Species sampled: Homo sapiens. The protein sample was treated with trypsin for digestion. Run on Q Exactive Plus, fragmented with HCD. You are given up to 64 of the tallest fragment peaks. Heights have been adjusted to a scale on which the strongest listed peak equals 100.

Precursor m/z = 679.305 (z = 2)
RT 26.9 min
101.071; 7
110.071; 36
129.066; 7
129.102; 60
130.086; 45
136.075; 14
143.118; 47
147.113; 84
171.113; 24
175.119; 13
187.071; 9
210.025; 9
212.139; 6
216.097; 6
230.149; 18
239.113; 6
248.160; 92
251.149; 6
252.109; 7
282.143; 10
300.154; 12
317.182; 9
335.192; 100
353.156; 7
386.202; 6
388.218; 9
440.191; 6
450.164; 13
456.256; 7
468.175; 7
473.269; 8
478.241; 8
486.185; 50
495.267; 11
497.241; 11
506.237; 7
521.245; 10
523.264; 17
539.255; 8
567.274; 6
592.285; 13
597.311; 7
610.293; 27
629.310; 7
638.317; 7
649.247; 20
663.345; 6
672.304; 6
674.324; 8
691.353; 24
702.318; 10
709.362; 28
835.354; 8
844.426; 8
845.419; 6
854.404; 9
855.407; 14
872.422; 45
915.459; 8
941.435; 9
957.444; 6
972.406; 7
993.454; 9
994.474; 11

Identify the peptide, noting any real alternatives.
AVTNHSVYC[Trioxidation]STK (prob. 0.90)

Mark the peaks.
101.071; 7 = unknown
110.071; 36 = imm H
129.066; 7 = unknown
129.102; 60 = y1-H2O
130.086; 45 = y1-NH3
136.075; 14 = imm Y
143.118; 47 = a2
147.113; 84 = y1
171.113; 24 = b2
175.119; 13 = unknown
187.071; 9 = unknown
210.025; 9 = unknown
212.139; 6 = unknown
216.097; 6 = internal TN
230.149; 18 = y2-H2O
239.113; 6 = unknown
248.160; 92 = y2
251.149; 6 = unknown
252.109; 7 = internal NH
282.143; 10 = unknown
300.154; 12 = unknown
317.182; 9 = y3-H2O
335.192; 100 = y3
353.156; 7 = internal TNH
386.202; 6 = b4
388.218; 9 = unknown
440.191; 6 = internal TNHS
450.164; 13 = unknown
456.256; 7 = unknown
468.175; 7 = y4-H2O
473.269; 8 = unknown
478.241; 8 = unknown
486.185; 50 = y4
495.267; 11 = a5
497.241; 11 = unknown
506.237; 7 = b5-NH3
521.245; 10 = unknown
523.264; 17 = b5
539.255; 8 = unknown
567.274; 6 = unknown
592.285; 13 = b6-H2O
597.311; 7 = unknown
610.293; 27 = b6
629.310; 7 = unknown
638.317; 7 = unknown
649.247; 20 = y5
663.345; 6 = unknown
672.304; 6 = unknown
674.324; 8 = unknown
691.353; 24 = b7-H2O
702.318; 10 = unknown
709.362; 28 = b7
835.354; 8 = y7
844.426; 8 = a8
845.419; 6 = unknown
854.404; 9 = unknown
855.407; 14 = unknown
872.422; 45 = b8
915.459; 8 = unknown
941.435; 9 = unknown
957.444; 6 = unknown
972.406; 7 = y8
993.454; 9 = unknown
994.474; 11 = unknown

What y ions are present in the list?
y1, y2, y3, y4, y5, y7 and y8.

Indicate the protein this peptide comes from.
L-xylulose reductase (DCXR, Q7Z4W1), residues 142 to 153.